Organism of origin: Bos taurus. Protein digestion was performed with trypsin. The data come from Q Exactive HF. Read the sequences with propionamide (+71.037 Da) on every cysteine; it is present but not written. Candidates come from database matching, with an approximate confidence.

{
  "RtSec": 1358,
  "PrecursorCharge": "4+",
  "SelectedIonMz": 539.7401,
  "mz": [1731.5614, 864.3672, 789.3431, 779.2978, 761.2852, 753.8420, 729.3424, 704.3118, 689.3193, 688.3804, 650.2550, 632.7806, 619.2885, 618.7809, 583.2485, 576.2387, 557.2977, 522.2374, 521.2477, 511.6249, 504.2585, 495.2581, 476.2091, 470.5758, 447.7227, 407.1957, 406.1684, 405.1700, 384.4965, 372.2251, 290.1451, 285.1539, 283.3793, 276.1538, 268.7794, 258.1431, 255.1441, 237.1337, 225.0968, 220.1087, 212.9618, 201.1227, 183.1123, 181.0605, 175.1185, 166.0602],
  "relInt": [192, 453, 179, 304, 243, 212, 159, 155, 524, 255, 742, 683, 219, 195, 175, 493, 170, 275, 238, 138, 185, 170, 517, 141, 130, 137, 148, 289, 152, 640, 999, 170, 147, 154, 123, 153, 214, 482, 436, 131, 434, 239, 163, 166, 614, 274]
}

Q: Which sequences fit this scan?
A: VHKECCHGDLLECADDR (high)

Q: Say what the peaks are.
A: 175.1185 [y1]; 237.1337 [b2]; 258.1431 [internal KE]; 290.1451 [y2]; 384.4965 [b9^3]; 405.1700 [y3]; 476.2091 [y4]; 576.2387 [b9^2]; 632.7806 [b10^2]; 650.2550 [y5]; 689.3193 [b11^2]; 753.8420 [b12^2]; 761.2852 [y6-H2O]; 779.2978 [y6]

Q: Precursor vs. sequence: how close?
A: Calculated m/z 539.7384 implies an error of +3.2 ppm.